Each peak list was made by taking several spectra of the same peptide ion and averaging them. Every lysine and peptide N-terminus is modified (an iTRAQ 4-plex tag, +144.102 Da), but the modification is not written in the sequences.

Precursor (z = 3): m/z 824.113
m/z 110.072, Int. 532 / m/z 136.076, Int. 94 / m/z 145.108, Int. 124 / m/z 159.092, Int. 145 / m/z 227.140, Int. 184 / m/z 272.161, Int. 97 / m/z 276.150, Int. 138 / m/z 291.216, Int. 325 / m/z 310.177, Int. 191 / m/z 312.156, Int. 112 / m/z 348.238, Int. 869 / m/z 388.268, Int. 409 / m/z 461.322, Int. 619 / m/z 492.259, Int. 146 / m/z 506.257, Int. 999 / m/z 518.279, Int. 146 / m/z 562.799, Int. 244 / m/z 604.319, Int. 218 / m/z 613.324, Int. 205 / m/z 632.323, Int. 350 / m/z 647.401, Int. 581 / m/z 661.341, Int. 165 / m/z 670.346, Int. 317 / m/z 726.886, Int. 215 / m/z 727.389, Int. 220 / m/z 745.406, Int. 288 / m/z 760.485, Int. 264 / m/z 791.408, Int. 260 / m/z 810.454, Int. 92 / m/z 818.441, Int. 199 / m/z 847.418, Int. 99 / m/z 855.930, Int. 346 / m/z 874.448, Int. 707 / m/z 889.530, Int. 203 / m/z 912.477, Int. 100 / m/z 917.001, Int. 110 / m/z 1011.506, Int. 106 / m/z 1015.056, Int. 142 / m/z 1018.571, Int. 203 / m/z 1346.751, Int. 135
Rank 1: MIENIEHLTNLEELWLGK
Probability correct: 0.99
Close rivals: -
Modified residues: only the fixed ones
Formula: C106[13C]6H180N26[15N]2O32S
Calculated mass: 2469.3181 Da
Order taken from the database: I2-E3
Assigned peaks: b7(2+) 506.257; y2 348.238; b6 874.448; y3 461.322; y4 647.401; imm. H 110.072; b4 632.323; b13(2+) 855.930; y1 291.216; b10(2+) 670.346; b5 745.406; y5 760.485; b12(2+) 791.408; b8(2+) 562.799; b5-H2O 727.389; b9-H2O(2+) 604.319; b11(2+) 726.886; b9(2+) 613.324; y6 889.530; y7 1018.571; p-NH3(3+) 818.441; b10-H2O(2+) 661.341; b3 518.279; imm. W 159.092; b1 276.150; y10 1346.751; whole tag 145.108; b7 1011.506; b14(2+) 912.477; b13-NH3(2+) 847.418

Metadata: Species sampled: Plasmodium falciparum. The method of fragmentation was HCD.